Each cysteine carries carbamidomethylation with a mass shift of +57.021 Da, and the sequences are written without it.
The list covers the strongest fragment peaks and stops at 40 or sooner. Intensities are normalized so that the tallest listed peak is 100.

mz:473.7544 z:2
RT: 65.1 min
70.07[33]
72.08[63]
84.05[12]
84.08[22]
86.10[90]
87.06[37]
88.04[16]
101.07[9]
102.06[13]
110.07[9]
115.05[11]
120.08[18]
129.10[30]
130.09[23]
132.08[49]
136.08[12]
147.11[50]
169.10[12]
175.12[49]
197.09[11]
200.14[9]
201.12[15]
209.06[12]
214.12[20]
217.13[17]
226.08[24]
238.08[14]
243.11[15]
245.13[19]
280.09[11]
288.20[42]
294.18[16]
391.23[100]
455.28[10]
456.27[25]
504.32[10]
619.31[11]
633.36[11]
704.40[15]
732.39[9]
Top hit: NQAEIPFK
P(correct): 99%
PTMs: none; Calculated monoisotopic mass: 945.4920 Da; Precursor error: +2.4 ppm; Explained intensity: 58%; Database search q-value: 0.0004; Protein's organism: Caenorhabditis elegans; Order taken from the database: N1-Q2
Peak annotations: y1 147.11; y2 294.18; y3 391.23; y4 504.32; y5 633.36; y6 704.40; b2 243.11; y1-H2O 129.10; y1-NH3 130.09; b2-NH3 226.08; a1 87.06; internal PF-CO 217.13; internal PF 245.13; immonium P 70.07; immonium E-H2O 84.05; immonium K-NH3 84.08; immonium L/I 86.10; immonium Q 101.07; immonium E 102.06; immonium F 120.08

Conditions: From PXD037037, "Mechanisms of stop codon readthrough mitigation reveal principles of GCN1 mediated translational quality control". Organisms in this study: Caenorhabditis elegans and Homo sapiens. The peptides come from proteins digested with trypsin. MS instrument: Q Exactive HF | fragmentation: HCD.